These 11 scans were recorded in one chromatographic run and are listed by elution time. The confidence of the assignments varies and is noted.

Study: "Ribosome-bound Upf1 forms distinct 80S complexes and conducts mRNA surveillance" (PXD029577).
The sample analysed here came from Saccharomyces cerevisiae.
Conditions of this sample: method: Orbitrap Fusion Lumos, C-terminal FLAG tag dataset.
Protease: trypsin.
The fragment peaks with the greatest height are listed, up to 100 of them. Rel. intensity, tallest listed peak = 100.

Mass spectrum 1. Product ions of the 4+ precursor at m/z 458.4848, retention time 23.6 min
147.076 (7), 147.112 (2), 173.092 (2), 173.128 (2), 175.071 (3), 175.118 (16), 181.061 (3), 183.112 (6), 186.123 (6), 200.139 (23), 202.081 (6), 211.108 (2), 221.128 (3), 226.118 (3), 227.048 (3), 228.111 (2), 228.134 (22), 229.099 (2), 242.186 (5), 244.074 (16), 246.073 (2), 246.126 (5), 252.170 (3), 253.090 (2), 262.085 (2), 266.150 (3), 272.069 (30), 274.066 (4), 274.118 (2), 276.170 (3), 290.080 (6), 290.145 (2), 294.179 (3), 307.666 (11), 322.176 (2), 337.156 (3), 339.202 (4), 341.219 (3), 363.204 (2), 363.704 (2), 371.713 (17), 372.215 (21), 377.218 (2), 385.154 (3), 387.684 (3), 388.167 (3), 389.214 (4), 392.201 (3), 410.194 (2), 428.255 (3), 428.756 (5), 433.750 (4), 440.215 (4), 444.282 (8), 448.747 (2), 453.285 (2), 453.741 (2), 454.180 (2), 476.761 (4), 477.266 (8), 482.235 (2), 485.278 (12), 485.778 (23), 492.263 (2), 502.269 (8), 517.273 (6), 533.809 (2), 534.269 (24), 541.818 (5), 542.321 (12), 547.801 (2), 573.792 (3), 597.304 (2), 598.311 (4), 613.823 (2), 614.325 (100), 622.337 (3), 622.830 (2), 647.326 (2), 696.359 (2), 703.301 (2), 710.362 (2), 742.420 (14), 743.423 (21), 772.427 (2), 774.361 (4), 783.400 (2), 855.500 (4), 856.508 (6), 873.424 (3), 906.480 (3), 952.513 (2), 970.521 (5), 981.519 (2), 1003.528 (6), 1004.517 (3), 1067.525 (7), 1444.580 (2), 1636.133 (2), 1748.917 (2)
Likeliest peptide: SSNVTFKPPVTHDM(+15.99)VR
Assignment confidence: 90%
Alternatives: -
Intensity explained: 14%
Source protein: Phosphatidylethanolamine N-methyltransferase (CHO2, P05374)
Species: Saccharomyces cerevisiae
Neutral mass: 1829.910 Da
Fragment assignments: y9++ at 534.269 | y1 at 175.118 | y9-CH4SO++ at 502.269 | a2 at 147.076 | y9 at 1067.525 | y9-CH4SO at 1003.528 | y6 at 774.361 | y10++ at 598.311 | b2 at 175.071 | y5++ at 337.156 | y6++ at 387.684 | y8-CH4SO at 906.480 | y7 at 873.424

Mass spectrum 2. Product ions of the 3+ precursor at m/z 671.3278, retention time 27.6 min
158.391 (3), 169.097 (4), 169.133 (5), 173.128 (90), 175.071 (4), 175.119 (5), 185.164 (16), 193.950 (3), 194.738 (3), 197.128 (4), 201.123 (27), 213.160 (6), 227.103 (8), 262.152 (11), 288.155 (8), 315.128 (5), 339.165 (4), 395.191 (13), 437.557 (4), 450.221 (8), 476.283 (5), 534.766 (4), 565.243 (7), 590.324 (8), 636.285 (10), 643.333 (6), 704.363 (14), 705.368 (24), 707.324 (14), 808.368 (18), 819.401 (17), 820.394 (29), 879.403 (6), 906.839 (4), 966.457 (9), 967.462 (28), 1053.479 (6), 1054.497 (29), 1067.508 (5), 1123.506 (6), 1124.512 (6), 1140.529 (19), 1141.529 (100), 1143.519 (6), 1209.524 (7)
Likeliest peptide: VIPAPEPVSENATAADSSEK
Assignment confidence: 90%
Alternatives: -
Intensity explained: 15%
Source protein: tRNA (adenine(58)-N(1))-methyltransferase non-catalytic subunit TRM6 (GCD10, P41814)
Species: Saccharomyces cerevisiae
Neutral mass: 2010.962 Da
Fragment assignments: y8 at 808.368 | a2 at 185.164 | y7 at 707.324 | y6 at 636.285 | y4 at 450.221 | y12 at 1209.524 | y5 at 565.243 | b2 at 213.160 | y9 at 879.403
Probable co-eluting peptide: SISSFDNNTISR (2+), giving y1 at 175.119 | b2 at 201.123 | y2 at 262.152 | b3 at 288.155 | y4 at 476.283 | y5 at 590.324 | y7 at 819.401 | y10 at 1140.529

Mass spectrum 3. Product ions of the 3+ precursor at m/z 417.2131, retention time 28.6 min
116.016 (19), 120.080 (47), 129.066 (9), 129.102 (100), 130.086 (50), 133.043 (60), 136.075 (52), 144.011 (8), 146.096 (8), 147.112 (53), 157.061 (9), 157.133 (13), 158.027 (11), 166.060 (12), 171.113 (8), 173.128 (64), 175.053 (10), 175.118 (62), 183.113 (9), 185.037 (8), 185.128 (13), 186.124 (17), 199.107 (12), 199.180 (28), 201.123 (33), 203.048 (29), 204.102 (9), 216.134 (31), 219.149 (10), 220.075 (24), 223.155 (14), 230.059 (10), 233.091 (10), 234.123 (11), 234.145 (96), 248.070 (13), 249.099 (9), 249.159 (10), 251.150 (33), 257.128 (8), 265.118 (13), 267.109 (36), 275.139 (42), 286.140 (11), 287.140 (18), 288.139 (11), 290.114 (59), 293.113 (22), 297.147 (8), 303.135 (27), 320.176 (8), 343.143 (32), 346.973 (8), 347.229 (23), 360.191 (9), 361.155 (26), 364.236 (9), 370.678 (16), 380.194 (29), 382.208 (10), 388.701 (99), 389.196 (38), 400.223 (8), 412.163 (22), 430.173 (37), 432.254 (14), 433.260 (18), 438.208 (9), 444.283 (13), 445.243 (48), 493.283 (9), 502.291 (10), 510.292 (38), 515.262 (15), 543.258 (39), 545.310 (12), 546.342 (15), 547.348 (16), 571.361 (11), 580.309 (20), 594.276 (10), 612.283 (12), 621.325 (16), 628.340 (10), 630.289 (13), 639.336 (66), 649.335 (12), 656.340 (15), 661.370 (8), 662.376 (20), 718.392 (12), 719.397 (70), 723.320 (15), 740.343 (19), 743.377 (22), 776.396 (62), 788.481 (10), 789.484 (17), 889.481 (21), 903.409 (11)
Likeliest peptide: C(+57.02)SIIHEYISK
Assignment confidence: 99%
Alternatives: -
Intensity explained: 57%
Source protein: Partitioning protein REP1 (REP1, P03871)
Species: Saccharomyces cerevisiae
Neutral mass: 1248.617 Da
Fragment assignments: y1-H2O at 129.102 | y6++ at 388.701 | y2 at 234.145 | y5 at 639.336 | internal SI-CO at 173.128 | y6 at 776.396 | a1 at 133.043 | y1 at 147.112 | immonium Y at 136.075 | y1-NH3 at 130.086 | y7++ at 445.243 | b9-H2O++ at 543.258 | y4 at 510.292 | internal HEY at 430.173 | internal HE at 267.109 | internal SI at 201.123 | internal IH at 251.150 | b3-H2O at 343.143 | y2-H2O at 216.134 | y6-NH3++ at 380.194 | b3 at 361.155 | a2 at 220.075 | y3 at 347.229 | internal HEY-H2O at 412.163 | internal EY at 293.113 | y7 at 889.481 | b6 at 740.343 | b6++ at 370.678 | y5-H2O at 621.325 | internal IH-CO at 223.155 | b2 at 248.070 | internal EY-CO at 265.118 | b7 at 903.409 | b2-H2O at 230.059 | internal IIH at 364.236 | internal SI-H2O at 183.113 | internal HE-H2O at 249.099 | y5++ at 320.176 | b5-H2O++ at 297.147

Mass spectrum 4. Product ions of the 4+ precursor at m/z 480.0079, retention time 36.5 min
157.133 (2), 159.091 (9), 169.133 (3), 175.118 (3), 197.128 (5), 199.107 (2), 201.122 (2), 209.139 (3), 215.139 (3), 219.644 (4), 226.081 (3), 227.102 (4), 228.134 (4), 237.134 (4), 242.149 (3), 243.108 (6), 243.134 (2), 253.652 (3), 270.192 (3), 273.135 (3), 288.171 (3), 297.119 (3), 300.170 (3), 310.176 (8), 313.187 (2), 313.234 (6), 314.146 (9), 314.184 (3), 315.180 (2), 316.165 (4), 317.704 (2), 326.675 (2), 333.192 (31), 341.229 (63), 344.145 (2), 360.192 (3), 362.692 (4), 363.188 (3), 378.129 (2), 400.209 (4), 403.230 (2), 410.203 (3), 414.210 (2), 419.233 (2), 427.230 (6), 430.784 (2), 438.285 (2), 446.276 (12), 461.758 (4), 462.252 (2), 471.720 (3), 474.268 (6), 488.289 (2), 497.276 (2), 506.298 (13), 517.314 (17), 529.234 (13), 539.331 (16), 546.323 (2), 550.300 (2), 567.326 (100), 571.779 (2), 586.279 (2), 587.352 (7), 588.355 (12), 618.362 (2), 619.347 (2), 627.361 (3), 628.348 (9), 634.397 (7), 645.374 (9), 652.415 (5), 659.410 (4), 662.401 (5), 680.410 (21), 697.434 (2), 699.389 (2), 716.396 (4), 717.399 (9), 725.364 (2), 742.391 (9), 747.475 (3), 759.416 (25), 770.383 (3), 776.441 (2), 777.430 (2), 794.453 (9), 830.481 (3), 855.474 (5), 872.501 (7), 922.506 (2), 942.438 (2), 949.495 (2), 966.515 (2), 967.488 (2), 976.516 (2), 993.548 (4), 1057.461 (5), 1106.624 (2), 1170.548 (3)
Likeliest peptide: HVKDEAFDDLLKPVYK
Assignment confidence: 90%
Alternatives: -
Intensity explained: 12%
Source protein: DNA-directed RNA polymerase III subunit RPC2 (RET1, P22276)
Species: Saccharomyces cerevisiae
Neutral mass: 1916.002 Da
Fragment assignments: y4 at 506.298 | b9++ at 529.234 | y2 at 310.176 | y5 at 634.397 | b9 at 1057.461 | b2 at 237.134 | b10 at 1170.548 | y6 at 747.475 | b8++ at 471.720 | a2 at 209.139 | y4++ at 253.652 | b7++ at 414.210 | y8++ at 488.289 | y10++ at 619.347 | y7++ at 430.784 | b4-H2O at 462.252 | y5++ at 317.704 | b8 at 942.438
Probable co-eluting peptide: GALELALDR (2+), giving y1 at 175.118 | b3 at 242.149 | y3 at 403.230 | y4 at 474.268 | y5 at 587.352 | y6 at 716.396

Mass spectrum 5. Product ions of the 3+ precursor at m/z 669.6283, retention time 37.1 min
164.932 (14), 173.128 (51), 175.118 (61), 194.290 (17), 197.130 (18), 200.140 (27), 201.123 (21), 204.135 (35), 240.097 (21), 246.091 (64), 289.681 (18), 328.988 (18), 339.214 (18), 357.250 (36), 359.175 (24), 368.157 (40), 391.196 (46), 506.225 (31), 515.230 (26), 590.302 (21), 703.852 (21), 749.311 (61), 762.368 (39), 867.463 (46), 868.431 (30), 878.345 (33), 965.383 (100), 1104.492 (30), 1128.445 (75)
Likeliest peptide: QQQFFTVYSENEDSER
Assignment confidence: 90%
Alternatives: -
Intensity explained: 58%
Source protein: Translation initiation factor eIF2B subunit gamma (GCD1, P09032)
Species: Saccharomyces cerevisiae
Neutral mass: 2005.863 Da
Fragment assignments: y8 at 965.383 | y9 at 1128.445 | y6 at 749.311 | y1 at 175.118 | internal TV-CO at 173.128 | y3 at 391.196 | b3-NH3 at 368.157 | b6-H2O at 762.368 | y7 at 878.345 | y4 at 506.225 | b4-NH3 at 515.230 | internal TV at 201.123 | b2-NH3 at 240.097

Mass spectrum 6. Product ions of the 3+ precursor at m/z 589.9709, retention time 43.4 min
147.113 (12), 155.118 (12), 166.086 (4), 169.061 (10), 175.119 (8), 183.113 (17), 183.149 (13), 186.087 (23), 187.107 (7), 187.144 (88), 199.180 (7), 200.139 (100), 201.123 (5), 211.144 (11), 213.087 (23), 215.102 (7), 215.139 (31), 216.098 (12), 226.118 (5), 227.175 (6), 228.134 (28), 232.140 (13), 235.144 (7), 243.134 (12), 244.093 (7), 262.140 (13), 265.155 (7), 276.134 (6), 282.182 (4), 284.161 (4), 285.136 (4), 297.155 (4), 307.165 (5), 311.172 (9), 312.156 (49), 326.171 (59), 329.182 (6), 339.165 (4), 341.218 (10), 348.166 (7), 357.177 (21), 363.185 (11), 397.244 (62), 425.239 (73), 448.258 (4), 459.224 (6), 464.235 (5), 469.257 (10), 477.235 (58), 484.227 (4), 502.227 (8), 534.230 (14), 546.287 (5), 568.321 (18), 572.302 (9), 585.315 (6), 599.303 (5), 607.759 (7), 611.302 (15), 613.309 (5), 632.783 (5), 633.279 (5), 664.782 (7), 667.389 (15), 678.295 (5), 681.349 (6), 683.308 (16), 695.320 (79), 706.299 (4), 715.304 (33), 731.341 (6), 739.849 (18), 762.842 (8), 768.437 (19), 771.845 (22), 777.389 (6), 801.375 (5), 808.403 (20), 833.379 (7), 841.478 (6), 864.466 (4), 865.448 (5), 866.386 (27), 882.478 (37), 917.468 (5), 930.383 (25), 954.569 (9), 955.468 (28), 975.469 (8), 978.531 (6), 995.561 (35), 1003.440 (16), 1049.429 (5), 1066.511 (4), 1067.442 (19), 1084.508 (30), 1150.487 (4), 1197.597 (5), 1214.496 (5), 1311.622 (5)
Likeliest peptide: TILENIEFLPNHDGR
Assignment confidence: 99%
Alternatives: -
Intensity explained: 23%
Source protein: SED5-binding protein 2 (SFB2, P53953)
Species: Saccharomyces cerevisiae
Neutral mass: 1766.891 Da
Fragment assignments: a2 at 187.144 | y6 at 695.320 | b2 at 215.139 | y9 at 1084.508 | y8 at 955.468 | internal LEN at 357.177 | y7 at 808.403 | y2 at 232.140 | y1 at 175.119 | y6++ at 348.166 | y13++ at 777.389 | y10 at 1197.597 | y10++ at 599.303 | y6-NH3 at 678.295 | y9-H2O at 1066.511 | y4 at 484.227 | internal LEN-H2O at 339.165

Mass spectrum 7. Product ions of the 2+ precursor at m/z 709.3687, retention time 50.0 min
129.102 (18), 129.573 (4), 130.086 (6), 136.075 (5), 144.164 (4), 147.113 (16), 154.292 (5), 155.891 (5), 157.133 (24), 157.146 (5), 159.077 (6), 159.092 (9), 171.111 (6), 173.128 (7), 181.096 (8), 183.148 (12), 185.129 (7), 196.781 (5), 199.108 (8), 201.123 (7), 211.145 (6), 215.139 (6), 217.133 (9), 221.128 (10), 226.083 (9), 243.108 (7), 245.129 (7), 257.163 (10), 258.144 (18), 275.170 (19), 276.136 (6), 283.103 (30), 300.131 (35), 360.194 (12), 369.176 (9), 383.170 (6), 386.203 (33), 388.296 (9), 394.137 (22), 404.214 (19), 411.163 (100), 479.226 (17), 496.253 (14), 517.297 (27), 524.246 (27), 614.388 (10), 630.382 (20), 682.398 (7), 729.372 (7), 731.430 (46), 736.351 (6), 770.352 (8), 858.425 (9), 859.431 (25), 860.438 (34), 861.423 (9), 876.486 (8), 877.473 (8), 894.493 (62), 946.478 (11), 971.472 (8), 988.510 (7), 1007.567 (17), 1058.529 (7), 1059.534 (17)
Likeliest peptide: (-17.03)-QGNQLYTLLEQK
Assignment confidence: 99%
Alternatives: -
Intensity explained: 61%
Source protein: Translation initiation factor eIF2B subunit alpha (GCN3, P14741)
Species: Saccharomyces cerevisiae
Neutral mass: 1416.723 Da
Fragment assignments: b4 at 411.163 | y7 at 894.493 | y6 at 731.430 | internal GNQ at 300.131 | y3-H2O at 386.203 | b3 at 283.103 | b5 at 524.246 | y4 at 517.297 | b4-NH3 at 394.137 | y5 at 630.382 | y2 at 275.170 | y3 at 404.214 | y1-H2O at 129.102 | y2-NH3 at 258.144 | y8 at 1007.567 | y1 at 147.113 | a5 at 496.253 | y2-H2O at 257.163 | y7-NH3 at 877.473 | b7-H2O at 770.352 | y7-H2O at 876.486 | internal NQ at 243.108 | a4 at 383.170 | internal TL at 215.139 | y1-NH3 at 130.086 | immonium Y at 136.075

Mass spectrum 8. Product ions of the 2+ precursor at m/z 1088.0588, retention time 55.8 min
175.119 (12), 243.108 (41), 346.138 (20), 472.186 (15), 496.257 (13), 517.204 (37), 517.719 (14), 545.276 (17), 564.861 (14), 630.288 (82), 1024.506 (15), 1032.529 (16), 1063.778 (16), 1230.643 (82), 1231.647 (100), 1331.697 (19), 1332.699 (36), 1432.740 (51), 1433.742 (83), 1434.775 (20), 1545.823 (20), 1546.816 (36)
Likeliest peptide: (-17.03)-QYAGNLITTPEINNFIVER
Assignment confidence: 90%
Alternatives: -
Intensity explained: 81%
Source protein: Signal recognition particle subunit SRP68 (SRP68, P38687)
Species: Saccharomyces cerevisiae
Neutral mass: 2174.103 Da
Fragment assignments: y10 13C at 1231.647 | y12 13C at 1433.742 | b6 at 630.288 | y10 at 1230.643 | y12 at 1432.740 | internal AGN at 243.108 | b5 at 517.204 | y13 13C at 1546.816 | y13 at 1545.823 | b3 at 346.138 | y11 at 1331.697 | y18++ at 1032.529 | b10-H2O at 1024.506 | y1 at 175.119

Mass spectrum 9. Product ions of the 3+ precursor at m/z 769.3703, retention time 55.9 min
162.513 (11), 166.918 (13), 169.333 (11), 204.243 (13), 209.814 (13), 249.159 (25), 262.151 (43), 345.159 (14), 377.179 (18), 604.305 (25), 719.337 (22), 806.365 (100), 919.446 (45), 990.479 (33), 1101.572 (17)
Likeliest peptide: YISNYVSVFDQALSDNIDSR
Assignment confidence: 90%
Alternatives: -
Intensity explained: 77%
Source protein: Guanine nucleotide-binding protein subunit beta 1 (GPB1, Q08886)
Species: Saccharomyces cerevisiae
Neutral mass: 2305.089 Da
Fragment assignments: y7 at 806.365 | y8 at 919.446 | y2 at 262.151 | y9 at 990.479 | y5 at 604.305 | a2 at 249.159 | y6 at 719.337 | y3 at 377.179

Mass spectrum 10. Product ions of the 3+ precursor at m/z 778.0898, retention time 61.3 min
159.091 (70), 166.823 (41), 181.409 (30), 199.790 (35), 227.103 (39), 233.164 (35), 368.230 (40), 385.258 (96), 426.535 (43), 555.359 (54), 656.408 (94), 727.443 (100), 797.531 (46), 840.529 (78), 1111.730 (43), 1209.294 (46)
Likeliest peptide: LFSIGGSTVVTEWDLATGLPLR
Assignment confidence: 60%
Alternatives: -
Neutral mass: 2331.248 Da
Fragment assignments: y7 at 727.443 | y3 at 385.258 | y6 at 656.408 | y8 at 840.529 | immonium W at 159.091 | y5 at 555.359 | y3-NH3 at 368.230 | a2 at 233.164

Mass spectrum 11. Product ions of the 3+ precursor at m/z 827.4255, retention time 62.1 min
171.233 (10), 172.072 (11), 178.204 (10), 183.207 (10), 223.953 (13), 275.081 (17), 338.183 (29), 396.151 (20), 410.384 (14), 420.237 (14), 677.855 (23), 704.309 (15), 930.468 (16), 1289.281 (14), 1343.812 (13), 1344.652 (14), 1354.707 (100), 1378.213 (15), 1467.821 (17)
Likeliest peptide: NC(+57.02)PDNSIVLLPIVDLLNHDYR
Assignment confidence: 90%
Alternatives: -
Intensity explained: 58%
Source protein: Ribosomal lysine N-methyltransferase 1 (RKM1, Q08961)
Species: Saccharomyces cerevisiae
Neutral mass: 2479.255 Da
Fragment assignments: y11 at 1354.707 | y2 at 338.183 | y11++ at 677.855 | y12 at 1467.821 | b2 at 275.081 | y7 at 930.468 | y5 at 704.309